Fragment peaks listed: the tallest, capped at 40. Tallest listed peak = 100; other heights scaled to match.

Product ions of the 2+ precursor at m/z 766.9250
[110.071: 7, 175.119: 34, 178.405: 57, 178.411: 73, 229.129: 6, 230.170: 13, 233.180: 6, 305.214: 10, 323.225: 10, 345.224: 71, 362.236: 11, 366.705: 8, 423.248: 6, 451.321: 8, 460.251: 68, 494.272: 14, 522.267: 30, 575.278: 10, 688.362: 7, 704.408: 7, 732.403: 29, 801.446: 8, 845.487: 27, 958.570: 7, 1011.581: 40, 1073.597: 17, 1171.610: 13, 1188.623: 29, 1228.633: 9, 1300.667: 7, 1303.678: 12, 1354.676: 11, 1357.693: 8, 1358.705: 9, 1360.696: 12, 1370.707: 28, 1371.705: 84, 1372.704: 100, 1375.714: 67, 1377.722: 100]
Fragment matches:
y1 175.119
y2-NH3 229.129
cleaved tag 305.214
y3 345.224
b1 362.236
y4 460.251
a2 494.272
b2 522.267
y5 575.278
y6 688.362
a4 704.408
b4 732.403
y7 801.446
b5 845.487
b6 958.570
y9 1011.581
b7 1073.597
y10 1171.610
b8 1188.623
Proposed peptides:
* [+304.2071]-GC[+57.0215]PLLLDDVAR, probability 99%
PTMs: a TMTpro tag on the N-terminus and carbamidomethylation on C2
Formula: C60[13C]7H114N16[15N]2O20S
Calculated mass: 1531.8353 Da
Mass error: +0.1 ppm
Matched intensity: 41%
Bonds covered: 8 of 10
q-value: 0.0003
From protein: Phosphoribosylformylglycinamidine synthase (PFAS, O15067)
Protein's organism: Homo sapiens

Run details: The sample was prepared from Homo sapiens. Sample details: strain: HCT116; material: cell lysate; extract: soluble fraction after 48-58 °C heat gradient; multiplexed treatments: water control, O-acetyl-ADP-ribose, ADP-ribose, nicotinamide, NAD, AMP (1 mM each). The enzyme used for digestion was trypsin. The peptide ions were fragmented by HCD; the mass spectrometer was Orbitrap Fusion Lumos.